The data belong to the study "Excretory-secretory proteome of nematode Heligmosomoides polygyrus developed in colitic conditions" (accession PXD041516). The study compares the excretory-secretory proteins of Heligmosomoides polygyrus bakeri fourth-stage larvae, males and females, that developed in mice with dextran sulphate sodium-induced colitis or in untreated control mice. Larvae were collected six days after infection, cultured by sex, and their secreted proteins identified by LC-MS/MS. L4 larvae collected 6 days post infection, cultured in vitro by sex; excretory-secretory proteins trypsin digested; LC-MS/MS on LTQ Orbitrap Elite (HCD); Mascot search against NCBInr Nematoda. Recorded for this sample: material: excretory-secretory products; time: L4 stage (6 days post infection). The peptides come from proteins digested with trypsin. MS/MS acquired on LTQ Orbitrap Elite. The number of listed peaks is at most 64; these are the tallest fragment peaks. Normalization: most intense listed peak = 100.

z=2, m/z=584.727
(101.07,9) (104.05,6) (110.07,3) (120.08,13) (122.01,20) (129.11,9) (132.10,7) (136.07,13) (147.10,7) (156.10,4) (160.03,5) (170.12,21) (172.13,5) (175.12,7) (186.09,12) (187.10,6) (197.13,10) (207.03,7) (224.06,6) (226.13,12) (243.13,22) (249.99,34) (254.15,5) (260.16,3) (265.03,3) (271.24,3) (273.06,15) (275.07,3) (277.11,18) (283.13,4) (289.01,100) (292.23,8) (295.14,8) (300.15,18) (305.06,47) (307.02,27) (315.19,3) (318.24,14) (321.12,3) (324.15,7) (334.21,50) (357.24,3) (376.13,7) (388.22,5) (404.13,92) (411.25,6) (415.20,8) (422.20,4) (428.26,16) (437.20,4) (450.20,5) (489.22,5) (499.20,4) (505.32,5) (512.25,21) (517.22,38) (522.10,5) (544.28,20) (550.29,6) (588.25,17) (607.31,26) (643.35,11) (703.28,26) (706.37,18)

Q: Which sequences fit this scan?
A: [Delta:H(2)C(2)]-EC[Methylthio]VIADC[Methylthio]GQL (prob. 90%)

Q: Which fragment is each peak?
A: 101.07 = imm Q | 132.10 = y1+ | 243.13 = y2-NH3+ | 260.16 = y2+ | 300.15 = y3-NH3+ | 305.06 = b2+ | 376.13 = a3+ | 404.13 = b3+ | 489.22 = a4+ | 499.20 = b4-H2O+ | 517.22 = b4+ | 588.25 = b5+ | 703.28 = b6+

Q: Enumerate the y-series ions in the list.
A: y1 and y2.

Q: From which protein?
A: Peptidyl-prolyl cis-trans isomerase (A0A183FEJ2), residues 193 to 202; it is shared, with other genes numbering 1.

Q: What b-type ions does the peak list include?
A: b2, b3, b4, b5 and b6.

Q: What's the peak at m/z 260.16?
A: Peak m/z 260.16 -> y2+: the last 2 residues (QL), charge 1+.